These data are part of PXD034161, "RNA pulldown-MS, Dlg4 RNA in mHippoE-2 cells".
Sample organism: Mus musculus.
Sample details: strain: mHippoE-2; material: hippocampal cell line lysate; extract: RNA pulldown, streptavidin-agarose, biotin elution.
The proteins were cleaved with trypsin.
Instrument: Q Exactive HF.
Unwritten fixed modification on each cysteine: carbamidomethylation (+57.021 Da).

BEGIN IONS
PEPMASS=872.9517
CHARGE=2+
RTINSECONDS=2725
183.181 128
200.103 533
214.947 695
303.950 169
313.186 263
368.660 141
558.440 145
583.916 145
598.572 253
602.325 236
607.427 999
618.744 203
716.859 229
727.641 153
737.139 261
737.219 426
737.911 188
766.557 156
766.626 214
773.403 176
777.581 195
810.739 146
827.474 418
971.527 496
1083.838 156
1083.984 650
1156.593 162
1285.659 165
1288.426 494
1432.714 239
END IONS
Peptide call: AQLFENAGSPKPVSSGR [very likely]
Intensity explained: 33%
Cleavages seen: 7 of 16
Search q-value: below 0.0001
Order taken from the database: A1-Q2, N6-A7, G8-S9, P10-K11, P12-R17
Annotated peaks:
200.10	b(2)
971.53	y(10)
827.47	y(8)
313.19	b(3)
1432.71	y(14)
602.33	y(6)
716.86	y(14)^2+
773.40	y(15)^2+
1285.66	y(13)
1156.59	y(12)